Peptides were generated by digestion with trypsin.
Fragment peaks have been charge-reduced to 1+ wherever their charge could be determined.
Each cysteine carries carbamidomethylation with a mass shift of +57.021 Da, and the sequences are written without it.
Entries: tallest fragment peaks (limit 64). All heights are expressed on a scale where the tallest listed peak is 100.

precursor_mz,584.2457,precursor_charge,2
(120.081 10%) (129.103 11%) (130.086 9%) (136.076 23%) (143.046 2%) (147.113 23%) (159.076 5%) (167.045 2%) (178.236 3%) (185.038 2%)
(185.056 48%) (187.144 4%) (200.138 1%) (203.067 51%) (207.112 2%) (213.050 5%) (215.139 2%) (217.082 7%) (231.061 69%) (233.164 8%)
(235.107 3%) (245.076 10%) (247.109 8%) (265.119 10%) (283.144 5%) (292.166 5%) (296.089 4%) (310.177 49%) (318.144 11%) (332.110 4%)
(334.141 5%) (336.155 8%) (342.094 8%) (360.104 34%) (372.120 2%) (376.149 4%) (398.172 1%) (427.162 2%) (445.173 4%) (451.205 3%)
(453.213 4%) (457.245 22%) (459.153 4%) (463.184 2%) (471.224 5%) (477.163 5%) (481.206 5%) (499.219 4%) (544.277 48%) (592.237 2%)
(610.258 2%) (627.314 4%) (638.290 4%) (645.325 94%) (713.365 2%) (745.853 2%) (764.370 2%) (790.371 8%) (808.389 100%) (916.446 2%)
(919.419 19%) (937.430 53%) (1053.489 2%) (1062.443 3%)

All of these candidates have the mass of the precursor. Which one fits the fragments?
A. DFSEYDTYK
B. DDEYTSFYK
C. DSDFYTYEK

Answer: B

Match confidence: 99%
Ion assignments: 147.113 -> y1 | 310.177 -> y2 | 457.245 -> y3 | 544.277 -> y4 | 645.325 -> y5 | 808.389 -> y6 | 937.430 -> y7 | 231.061 -> b2 | 360.104 -> b3 | 129.103 -> y1-H2O | 130.086 -> y1-NH3 | 292.166 -> y2-H2O | 627.314 -> y5-H2O | 790.371 -> y6-H2O | 919.419 -> y7-H2O | 213.050 -> b2-H2O | 342.094 -> b3-H2O | 203.067 -> a2 | 332.110 -> a3 | 207.112 -> internal SF-CO | 217.082 -> internal DE-CO | 235.107 -> internal SF | 245.076 -> internal DE | 247.109 -> internal YT-H2O | 265.119 -> internal YT | 318.144 -> internal TSF-H2O | 336.155 -> internal TSF | 398.172 -> internal SFY | 499.219 -> internal YTSF | 120.081 -> Imm-F | 136.076 -> Imm-Y